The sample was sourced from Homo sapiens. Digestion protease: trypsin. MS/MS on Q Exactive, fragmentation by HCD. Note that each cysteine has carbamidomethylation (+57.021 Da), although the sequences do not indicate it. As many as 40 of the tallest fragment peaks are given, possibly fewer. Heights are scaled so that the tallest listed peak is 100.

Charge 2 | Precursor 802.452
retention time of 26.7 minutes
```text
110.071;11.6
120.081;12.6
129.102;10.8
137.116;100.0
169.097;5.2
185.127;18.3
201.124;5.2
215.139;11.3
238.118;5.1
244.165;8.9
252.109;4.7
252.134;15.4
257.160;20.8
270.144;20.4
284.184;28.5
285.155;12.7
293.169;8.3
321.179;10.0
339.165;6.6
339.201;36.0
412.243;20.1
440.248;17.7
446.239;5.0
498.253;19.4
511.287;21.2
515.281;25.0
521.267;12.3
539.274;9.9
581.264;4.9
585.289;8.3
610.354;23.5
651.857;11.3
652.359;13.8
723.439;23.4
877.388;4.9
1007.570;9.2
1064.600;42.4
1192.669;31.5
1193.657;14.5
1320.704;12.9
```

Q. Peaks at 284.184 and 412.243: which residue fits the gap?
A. The gap amounts to 128.059; the matching residue is glutamine (Q) at residue mass 128.059.

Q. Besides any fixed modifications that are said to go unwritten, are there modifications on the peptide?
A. Yes. Modification(s): a heavy SILAC label on K2 and a heavy SILAC label on R15.

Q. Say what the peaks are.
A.
120.081: imm(F)
185.127: y1+
252.134: int(ATP-H2O)
270.144: int(ATP)
284.184: b2+
285.155: int(GNI)
339.201: y3+
412.243: b3+
440.248: y4+
511.287: y5+
610.354: y6+
651.857: y13-H2O++
652.359: y13-NH3++
723.439: y7+
1064.600: y11+
1192.669: y12+

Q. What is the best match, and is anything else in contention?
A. FK(+8)QQGGNIIVATPGR(+10) 99%

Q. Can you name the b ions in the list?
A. b2 and b3.

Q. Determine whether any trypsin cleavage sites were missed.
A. Missed cleavages: none.

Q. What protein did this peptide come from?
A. ATP-dependent RNA helicase DDX55 (DDX55, Q8NHQ9), residues 130 to 144.